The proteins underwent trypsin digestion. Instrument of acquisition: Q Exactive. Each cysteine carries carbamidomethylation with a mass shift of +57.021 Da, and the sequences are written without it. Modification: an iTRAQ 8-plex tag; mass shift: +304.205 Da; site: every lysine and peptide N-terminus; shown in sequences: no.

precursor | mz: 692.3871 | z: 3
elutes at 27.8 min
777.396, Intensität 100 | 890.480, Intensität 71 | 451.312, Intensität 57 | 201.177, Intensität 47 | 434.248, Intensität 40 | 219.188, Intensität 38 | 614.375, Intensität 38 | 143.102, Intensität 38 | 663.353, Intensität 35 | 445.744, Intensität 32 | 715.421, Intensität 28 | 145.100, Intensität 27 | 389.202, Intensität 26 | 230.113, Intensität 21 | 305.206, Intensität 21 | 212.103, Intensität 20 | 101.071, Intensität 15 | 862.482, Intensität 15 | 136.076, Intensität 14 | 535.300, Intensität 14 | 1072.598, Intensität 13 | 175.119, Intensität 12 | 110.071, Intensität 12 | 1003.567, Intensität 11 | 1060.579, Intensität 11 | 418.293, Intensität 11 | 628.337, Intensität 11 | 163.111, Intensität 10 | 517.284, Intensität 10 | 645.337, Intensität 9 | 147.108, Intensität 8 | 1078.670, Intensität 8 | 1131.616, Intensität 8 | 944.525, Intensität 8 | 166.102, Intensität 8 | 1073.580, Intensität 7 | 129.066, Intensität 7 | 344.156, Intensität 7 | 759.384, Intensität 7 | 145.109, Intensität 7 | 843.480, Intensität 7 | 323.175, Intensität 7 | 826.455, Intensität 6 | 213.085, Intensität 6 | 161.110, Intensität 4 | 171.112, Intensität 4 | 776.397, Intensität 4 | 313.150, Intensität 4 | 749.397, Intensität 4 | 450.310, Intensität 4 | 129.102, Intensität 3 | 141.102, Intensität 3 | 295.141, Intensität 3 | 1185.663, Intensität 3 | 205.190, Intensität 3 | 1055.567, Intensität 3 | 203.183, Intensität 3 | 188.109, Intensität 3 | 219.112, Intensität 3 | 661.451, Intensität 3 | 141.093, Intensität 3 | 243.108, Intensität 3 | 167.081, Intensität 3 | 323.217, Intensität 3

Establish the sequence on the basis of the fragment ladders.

With m/z 692.3871 and charge 3+, the precursor has a neutral mass of 2074.139 Da.

Beginning at water plus a proton (19.018), read the y ions from the C-terminus:
y1 451.312: +432.294 = K(+304.21)
y2 614.375: +163.063 = Y
y3 715.421: +101.046 = T
y4 843.480: +128.059 = Q
y5 944.525: +101.045 = T
y ion 1185.663: +241.138 = tentatively L/I + Q, order unknown
Taking the last y ion from MH+ leaves 889.48 = a gap (residues unknown)

The b series goes from the N-terminus, and its starting value is a proton (1.007):
b1 434.248: +433.241 = E with the terminal +304.21
b2 535.300: +101.052 = T
b3 663.353: +128.053 = Q
b4 777.396: +114.043 = N
b5 890.480: +113.084 = L/I
b6 1003.567: +113.087 = L/I
b7 1060.579: +57.012 = G
b8 1131.616: +71.037 = A

The matched sequence, ETQNLIGATQTYK, has a theoretical mass of 2074.152 Da. The steps do not tell L from I, so the letters chosen there are not shown by the ladders.

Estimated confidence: confident
Annotated peaks: {"imm Q": 101.07, "int(GA)": 129.07, "imm Y": 136.08, "int(IG)": 171.11, "int(TQ)": 230.11, "int(QN)": 243.11, "b1+": 434.25, "y1+": 451.31, "b2-H2O+": 517.28, "b2+": 535.30, "y2+": 614.38, "b3-H2O+": 645.34, "b3+": 663.35, "y3+": 715.42, "a4+": 749.40, "b4-H2O+": 759.38, "b4+": 777.40, "y4-NH3+": 826.46, "y4+": 843.48, "a5+": 862.48, "b5+": 890.48, "y5+": 944.53, "b6+": 1003.57, "y7-NH3+": 1055.57, "b7+": 1060.58, "b8+": 1131.62, "y8+": 1185.66}